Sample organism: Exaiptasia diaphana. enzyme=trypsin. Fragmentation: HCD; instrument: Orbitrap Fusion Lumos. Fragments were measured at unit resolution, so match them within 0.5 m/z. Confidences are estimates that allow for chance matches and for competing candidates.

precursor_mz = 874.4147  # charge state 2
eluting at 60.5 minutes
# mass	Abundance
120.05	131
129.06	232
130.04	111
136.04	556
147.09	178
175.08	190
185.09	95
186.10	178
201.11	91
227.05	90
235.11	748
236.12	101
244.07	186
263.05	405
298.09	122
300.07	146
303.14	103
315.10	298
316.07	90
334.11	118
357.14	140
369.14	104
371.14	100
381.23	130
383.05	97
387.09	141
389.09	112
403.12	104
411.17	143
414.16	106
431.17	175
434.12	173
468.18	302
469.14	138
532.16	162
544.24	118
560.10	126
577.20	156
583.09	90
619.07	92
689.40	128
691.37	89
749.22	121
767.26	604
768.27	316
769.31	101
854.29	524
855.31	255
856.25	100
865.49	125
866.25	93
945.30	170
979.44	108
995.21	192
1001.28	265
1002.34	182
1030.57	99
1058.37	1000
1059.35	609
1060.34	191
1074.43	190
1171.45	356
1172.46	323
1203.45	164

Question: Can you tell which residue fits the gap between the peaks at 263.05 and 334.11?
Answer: The step is 71.06; alanine (A) has residue mass 71.04 and matches it.

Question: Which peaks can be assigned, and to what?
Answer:
m/z 120.05: immonium F
m/z 129.06: y1-H2O+
m/z 147.09: y1+
m/z 235.11: a2+
m/z 263.05: b2+
m/z 334.11: b3+
m/z 381.23: y3+
m/z 431.17: b4-NH3+
m/z 468.18: y4+
m/z 560.10: b5-NH3+
m/z 577.20: b5+
m/z 583.09: y5+
m/z 749.22: y7-H2O+
m/z 767.26: y7+
m/z 768.27: y7+ M+1
m/z 854.29: y8+
m/z 855.31: y8+ M+1
m/z 865.49: p-H2O++
m/z 1001.28: y9+
m/z 1002.34: y9+ M+1
m/z 1058.37: y10+
m/z 1059.35: y10+ M+1
m/z 1171.45: y11+
m/z 1172.46: y11+ M+1

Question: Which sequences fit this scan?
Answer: YVANELGFSPSDSYAK (99%)

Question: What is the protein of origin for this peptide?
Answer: Glutathione S-transferase (A0A913YUY3), residues 74 to 89.

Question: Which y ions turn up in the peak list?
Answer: y1, y3, y4, y5, y7, y8, y9, y10 and y11.

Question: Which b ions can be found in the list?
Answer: b2, b3 and b5.

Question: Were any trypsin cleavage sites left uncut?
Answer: Missed cleavages: none.